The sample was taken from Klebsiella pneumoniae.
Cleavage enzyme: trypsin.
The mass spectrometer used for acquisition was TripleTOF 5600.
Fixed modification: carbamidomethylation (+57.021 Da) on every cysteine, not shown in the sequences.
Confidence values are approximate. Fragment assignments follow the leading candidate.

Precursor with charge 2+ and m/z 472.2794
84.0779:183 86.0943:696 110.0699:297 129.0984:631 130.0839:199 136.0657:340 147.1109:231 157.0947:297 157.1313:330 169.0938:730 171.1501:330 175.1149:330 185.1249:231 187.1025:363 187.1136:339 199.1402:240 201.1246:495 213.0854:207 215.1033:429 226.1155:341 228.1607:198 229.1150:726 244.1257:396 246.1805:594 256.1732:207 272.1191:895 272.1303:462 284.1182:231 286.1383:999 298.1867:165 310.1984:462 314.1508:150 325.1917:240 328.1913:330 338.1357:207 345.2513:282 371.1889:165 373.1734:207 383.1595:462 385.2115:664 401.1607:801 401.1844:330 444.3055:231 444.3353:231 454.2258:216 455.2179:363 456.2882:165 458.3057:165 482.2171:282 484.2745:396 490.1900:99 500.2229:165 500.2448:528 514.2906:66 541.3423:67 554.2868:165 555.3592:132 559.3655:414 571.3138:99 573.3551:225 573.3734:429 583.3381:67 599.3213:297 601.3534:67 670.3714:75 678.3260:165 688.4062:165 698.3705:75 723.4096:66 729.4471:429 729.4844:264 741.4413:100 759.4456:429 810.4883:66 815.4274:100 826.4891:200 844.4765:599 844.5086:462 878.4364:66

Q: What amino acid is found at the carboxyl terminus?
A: K = lysine.

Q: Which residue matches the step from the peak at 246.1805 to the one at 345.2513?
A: The spacing of 99.0708 matches valine (V), whose residue mass is 99.0684.

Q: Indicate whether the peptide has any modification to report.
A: No, there is none to report.

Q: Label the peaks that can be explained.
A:
y1 +K	147.11
y2 +V	246.18
y3 +V	345.25
y5 +EV	573.36
y7 +GV	729.45
y8 +D	844.48
b2 +VD	215.10
b3 +G	272.12
b4 +V	371.19
b5 +E	500.24
b7 +VV	698.37
y1-NH3	130.08
y5-H2O	555.36
b5-H2O	482.22
a3	244.13
a7	670.37
internal-GVE	286.14

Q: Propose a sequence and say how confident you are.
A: VDGVEVVVK - 99%

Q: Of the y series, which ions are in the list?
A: y1, y2, y3, y5, y7 and y8.

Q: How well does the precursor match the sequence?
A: The calculated value is m/z 472.2766, and the resulting error is +6.0 ppm.

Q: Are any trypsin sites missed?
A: Missed cleavages: none.